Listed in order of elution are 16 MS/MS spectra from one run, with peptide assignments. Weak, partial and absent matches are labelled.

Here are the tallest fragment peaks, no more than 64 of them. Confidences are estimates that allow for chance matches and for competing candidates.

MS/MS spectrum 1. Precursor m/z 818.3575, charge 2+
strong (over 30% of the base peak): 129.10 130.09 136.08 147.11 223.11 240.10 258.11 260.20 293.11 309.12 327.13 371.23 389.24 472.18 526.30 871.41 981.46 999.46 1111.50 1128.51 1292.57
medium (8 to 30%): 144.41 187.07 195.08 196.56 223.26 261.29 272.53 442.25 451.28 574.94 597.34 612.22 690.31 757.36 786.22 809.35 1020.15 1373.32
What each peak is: y1 +K 147.11 | y2 +L 260.20 | y3 +E 389.24 | y4 +H 526.30 | y5 +A 597.34 | y6 +C(cam) 757.36 | y7 +N 871.41 | y8 +Q 999.46 | y9 +E 1128.51 | b2 +EG 187.07 | b3 +A 258.11 | y1-H2O 129.10 | y1-NH3 130.09 | y3-H2O 371.23 | y8-H2O 981.46 | b3-H2O 240.10 | b4-H2O 327.13 | precursor-H2O 2+ 809.35 | int(YE) 293.11 | Y immonium 136.08
Top candidate: EGASYEQNC(cam)AHELK
Match probability: 99%
Precursor error: +0.6 ppm; Backbone bonds with an ion: 11 of 13; Order not fixed by the main ion series: E1-G2, S4-Y5

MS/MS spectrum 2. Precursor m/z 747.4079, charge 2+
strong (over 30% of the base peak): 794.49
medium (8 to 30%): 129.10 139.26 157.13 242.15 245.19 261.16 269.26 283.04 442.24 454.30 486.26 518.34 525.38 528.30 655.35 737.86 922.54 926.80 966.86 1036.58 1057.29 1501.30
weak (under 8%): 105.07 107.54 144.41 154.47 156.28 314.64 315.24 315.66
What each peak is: y4 454.30 | y7 +PSR 794.49 | y8 +Q 922.54 | y9 +N 1036.58 | y12 2+ +GES 655.35 | b3 +ALG 242.15 | y1-H2O 129.10 | a2 157.13
Top candidate: ALGESNQPSRPPLK
Match probability: 90%
Precursor error: +1.0 ppm; Backbone bonds with an ion: 6 of 13; Order not fixed by the main ion series: A1-L2, E4-S5, P8-R10, P11-K14

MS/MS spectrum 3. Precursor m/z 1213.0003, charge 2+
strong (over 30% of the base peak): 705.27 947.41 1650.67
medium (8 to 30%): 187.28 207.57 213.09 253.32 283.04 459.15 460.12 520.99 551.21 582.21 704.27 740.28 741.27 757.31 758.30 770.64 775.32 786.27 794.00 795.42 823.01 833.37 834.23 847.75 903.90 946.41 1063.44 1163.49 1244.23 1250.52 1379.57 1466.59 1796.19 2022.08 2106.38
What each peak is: y6 705.27 | y7 +K 833.37 | y8 +N 947.41 | y10 +TD 1163.49 | y11 +S 1250.52 | y12 +E 1379.57 | y13 +S 1466.59 | y15 +PS 1650.67 | b8 775.32 | b8-H2O 757.31 | b8-NH3 758.30 | int(PD) 213.09 | int(PDMD) 459.15
Top candidate: GTTENTGNPSSESTDNKPDMDLD
Match probability: 90%
Precursor error: -0.4 ppm; Backbone bonds with an ion: 8 of 22; Order not fixed by the main ion series: G1-N8, P9-S10, T14-D15, P18-D23

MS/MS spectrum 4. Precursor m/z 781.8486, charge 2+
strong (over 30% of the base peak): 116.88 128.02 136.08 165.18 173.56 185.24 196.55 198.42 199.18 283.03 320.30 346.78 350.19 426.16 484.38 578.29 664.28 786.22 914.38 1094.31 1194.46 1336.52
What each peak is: y6 664.28 | y8 +SY 914.38 | y12 1336.52 | a2 199.18 | Y immonium 136.08
Top candidate: LISGYDSYGNTC(cam)GR
Match probability: 60%

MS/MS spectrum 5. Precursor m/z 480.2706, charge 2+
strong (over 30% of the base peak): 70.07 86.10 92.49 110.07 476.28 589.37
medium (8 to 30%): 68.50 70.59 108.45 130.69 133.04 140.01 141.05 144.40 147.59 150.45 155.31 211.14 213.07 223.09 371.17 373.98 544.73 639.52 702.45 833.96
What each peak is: y4 476.28 | y5 +I 589.37 | y6 +I 702.45 | b3 +C(cam)PI 371.17 | a1 133.04 | int(PI) 211.14 | P immonium 70.07 | L/I immonium 86.10
Top candidate: C(cam)PIISITR
Match probability: 90%
Precursor error: -0.4 ppm; Backbone bonds with an ion: 3 of 7; Order not fixed by the main ion series: C1-P2, S5-R8

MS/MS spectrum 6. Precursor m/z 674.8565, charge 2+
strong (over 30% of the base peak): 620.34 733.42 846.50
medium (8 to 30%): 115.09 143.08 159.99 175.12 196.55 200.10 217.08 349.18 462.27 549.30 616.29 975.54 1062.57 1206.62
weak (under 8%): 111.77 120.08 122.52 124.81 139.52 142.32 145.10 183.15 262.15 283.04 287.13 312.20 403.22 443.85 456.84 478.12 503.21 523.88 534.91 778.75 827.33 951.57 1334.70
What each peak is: y1 +R 175.12 | y2 +S 262.15 | y3 +S 349.18 | y4 +L 462.27 | y5 +S 549.30 | y6 +A 620.34 | y7 +L 733.42 | y8 +L 846.50 | y9 +E 975.54 | y10 +S 1062.57 | b2 +AA 143.08 | b3 +G 200.10 | b4 +S 287.13 | b6 +SE 503.21 | b7 +L 616.29 | a2 115.09 | int(SE) 217.08
Top candidate: AAGSSELLASLSSR
Match probability: 99%
Precursor error: -0.7 ppm; Backbone bonds with an ion: 12 of 13; Order not fixed by the main ion series: none

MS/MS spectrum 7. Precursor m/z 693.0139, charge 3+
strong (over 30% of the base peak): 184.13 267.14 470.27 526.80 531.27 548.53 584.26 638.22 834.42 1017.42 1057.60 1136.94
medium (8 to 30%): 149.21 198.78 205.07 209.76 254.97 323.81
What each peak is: y4 470.27 | b4 531.27 | b7 +VFG 834.42
Top candidate: RYPNVFGIGDC(cam)TNLPTPR
Match probability: 60%

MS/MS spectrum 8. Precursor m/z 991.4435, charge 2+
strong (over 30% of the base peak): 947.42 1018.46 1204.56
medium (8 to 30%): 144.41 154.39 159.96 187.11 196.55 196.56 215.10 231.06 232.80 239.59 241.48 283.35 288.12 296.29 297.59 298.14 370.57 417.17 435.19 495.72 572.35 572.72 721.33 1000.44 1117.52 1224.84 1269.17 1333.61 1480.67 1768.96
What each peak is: y6 721.33 | y8 +PE 947.42 | y9 +A 1018.46 | y10 +V 1117.52 | y11 +S 1204.56 | y12 +E 1333.61 | y13 +F 1480.67 | b2 +DV 215.10 | y9-H2O 1000.44 | b3-H2O 298.14 | a2 187.11 | int(TAD) 288.12
Top candidate: DVTADFESVAPEC(cam)TDAVR
Match probability: 90%
Precursor error: -0.5 ppm; Backbone bonds with an ion: 8 of 17; Order not fixed by the main ion series: D1-V2, T3-D5, P11-E12, C13-R18

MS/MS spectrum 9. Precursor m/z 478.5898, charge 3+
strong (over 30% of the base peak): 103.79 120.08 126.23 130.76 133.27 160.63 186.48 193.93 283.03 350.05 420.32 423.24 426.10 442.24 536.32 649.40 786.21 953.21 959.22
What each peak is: y3 +TFR 423.24 | y4 +L 536.32 | y5 +I 649.40 | F immonium 120.08
Top candidate: LHTGNFDILTFR
Match probability: 90%
Precursor error: +0.9 ppm; Backbone bonds with an ion: 3 of 11; Order not fixed by the main ion series: L1-D7, T10-R12

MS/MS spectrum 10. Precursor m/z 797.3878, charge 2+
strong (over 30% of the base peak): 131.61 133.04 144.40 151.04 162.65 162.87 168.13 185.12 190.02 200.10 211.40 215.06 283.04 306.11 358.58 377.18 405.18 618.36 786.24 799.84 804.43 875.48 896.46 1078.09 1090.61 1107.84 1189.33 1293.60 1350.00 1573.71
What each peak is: y6 618.36 | y7 +W 804.43 | y8 +A 875.48 | a1 133.04
Top candidate: C(cam)TELNTAWSSLVGR
Match probability: 60%

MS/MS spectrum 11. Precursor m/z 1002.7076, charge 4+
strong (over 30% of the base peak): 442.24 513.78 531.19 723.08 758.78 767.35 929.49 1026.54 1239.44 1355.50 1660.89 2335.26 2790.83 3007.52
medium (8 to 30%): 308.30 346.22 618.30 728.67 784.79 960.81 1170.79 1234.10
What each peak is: y6 618.30 | y9 +PTL 929.49 | y10 +P 1026.54 | y10 2+ 513.78 | int(PTC(cam)GD) 531.19
Top candidate: GNAAVEC(cam)LAHGQWSAPFPTC(cam)GDPLGC(cam)NNPPTLADGDIK
Match probability: 60%

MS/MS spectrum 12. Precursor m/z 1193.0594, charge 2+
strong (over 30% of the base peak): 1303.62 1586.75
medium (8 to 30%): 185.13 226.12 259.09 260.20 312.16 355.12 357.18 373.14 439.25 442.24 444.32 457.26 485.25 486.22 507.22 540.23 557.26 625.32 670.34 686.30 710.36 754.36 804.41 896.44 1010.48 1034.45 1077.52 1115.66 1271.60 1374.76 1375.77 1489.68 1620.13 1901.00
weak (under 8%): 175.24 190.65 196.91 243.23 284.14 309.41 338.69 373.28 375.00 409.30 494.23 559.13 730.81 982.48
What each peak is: y2 +LK 260.20 | y7 804.41 | y9 +SW 1077.52 | y11 +PE 1303.62 | y12 +W 1489.68 | y13 +P 1586.75 | b2 +AI 185.13 | b5 +EEN 557.26 | b6 +L 670.34 | b8 +EP 896.44 | b5-NH3 540.23 | int(EE) 259.09 | int(PW) 284.14 | int(EEN-H2O) 355.12 | int(ENL) 357.18 | int(EEN) 373.14 | int(IEEN) 486.22
Top candidate: AIEENLEPWPESWNTEEALK
Match probability: 90%
Precursor error: -5.4 ppm; Backbone bonds with an ion: 9 of 19; Order not fixed by the main ion series: A1-I2, E3-N5, P10-E11, S12-W13, N14-A18, L19-K20
Apparently also in the isolation window: VFTHPQWNPYTINNDIALIK, 2+, precursor 1192.63. Ions: y3 373.28 | y4 444.32 | b4 485.25 | b6 710.36 | b8 1010.48 | y12 1374.76

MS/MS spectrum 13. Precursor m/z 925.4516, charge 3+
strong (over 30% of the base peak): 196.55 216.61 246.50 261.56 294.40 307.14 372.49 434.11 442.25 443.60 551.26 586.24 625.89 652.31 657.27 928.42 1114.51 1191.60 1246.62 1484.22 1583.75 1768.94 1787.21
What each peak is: y2 +C(cam)K 307.14 | y4 +PF 551.26 | y5 +T 652.31 | y7 +FE 928.42 | y9 +SV 1114.51 | y14 1583.75 | b10 1191.60
Top candidate: IRFQESETLSPGDSLSVFETPFC(cam)K
Match probability: 90%
Precursor error: +2.2 ppm; Backbone bonds with an ion: 6 of 23; Order not fixed by the main ion series: I1-S10, P11-L15, S16-V17, F18-E19, P21-F22, C23-K24

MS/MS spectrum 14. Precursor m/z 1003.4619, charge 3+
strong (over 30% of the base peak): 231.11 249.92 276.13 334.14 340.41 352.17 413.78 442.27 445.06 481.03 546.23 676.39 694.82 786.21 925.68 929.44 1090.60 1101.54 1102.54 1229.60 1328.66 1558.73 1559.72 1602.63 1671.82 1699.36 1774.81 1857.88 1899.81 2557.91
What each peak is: y6 676.39 | y10 1101.54 | y11 +Q 1229.60 | y12 +V 1328.66 | y14 +DD 1558.73 | y15 +L 1671.82 | y16 +W 1857.88 | y16 2+ 929.44 | b3 +GAF 276.13 | int(FGE) 334.14 | int(FFG) 352.17 | y10 M+1 1102.54 | y14 M+1 1559.72
Top candidate: GAFFGEGNEEIWLDDVQC(cam)AGHESSLLK
Match probability: 90%
Precursor error: -0.6 ppm; Backbone bonds with an ion: 8 of 26; Order not fixed by the main ion series: G1-F3, F4-I11, C18-H21, E22-K27

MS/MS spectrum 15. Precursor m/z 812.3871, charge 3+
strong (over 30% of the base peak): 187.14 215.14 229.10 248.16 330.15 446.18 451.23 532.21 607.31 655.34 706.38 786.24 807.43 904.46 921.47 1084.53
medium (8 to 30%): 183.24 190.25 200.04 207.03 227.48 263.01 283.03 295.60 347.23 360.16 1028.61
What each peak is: y2 +TK 248.16 | y3 +V 347.23 | y5 +ME 607.31 | y6 +V 706.38 | y7 +T 807.43 | y8 +N 921.47 | y9 +Y 1084.53 | b2 +TL 215.14 | b7-H2O 655.34 | a2 187.14 | int(PM) 229.10 | int(PMT) 330.15 | int(VME) 360.16 | int(PMTDS) 532.21
Top candidate: TLQGSVSPMTDSFYNTVMEVTK
Match probability: 90%
Precursor error: -0.1 ppm; Backbone bonds with an ion: 8 of 21; Order not fixed by the main ion series: T1-L2, Q3-F13, M18-E19, T21-K22

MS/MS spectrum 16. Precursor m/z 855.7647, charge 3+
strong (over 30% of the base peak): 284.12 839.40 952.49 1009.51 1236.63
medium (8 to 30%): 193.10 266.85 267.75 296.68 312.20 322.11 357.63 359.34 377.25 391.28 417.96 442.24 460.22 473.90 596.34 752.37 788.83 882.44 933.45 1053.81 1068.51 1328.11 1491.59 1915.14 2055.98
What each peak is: y6 752.37 | y7 +S 839.40 | y8 +L 952.49 | y9 +G 1009.51 | y12 +GGL 1236.63 | b9 933.45 | int(PAD) 284.12
Top candidate: EMGAFGLQVPADLGGLGLSNTQYAR
Match probability: 90%
Precursor error: +1.1 ppm; Backbone bonds with an ion: 6 of 24; Order not fixed by the main ion series: E1-V9, P10-L13, G14-L16, N20-R25

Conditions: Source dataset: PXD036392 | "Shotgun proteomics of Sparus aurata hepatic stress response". The biological source of the sample is Sparus aurata. Label-free shotgun proteomics of gilthead seabream liver to characterise the hepatic stress response. Three separate trials (overcrowding, repeated net handling with air exposure, and hypoxia) each compared a control group with a challenged group in triplicate tanks, with two fish sampled per tank. Sample details: material: liver; trial: net handling; time: 45 days. The digesting enzyme was trypsin. Instrument used: Q Exactive.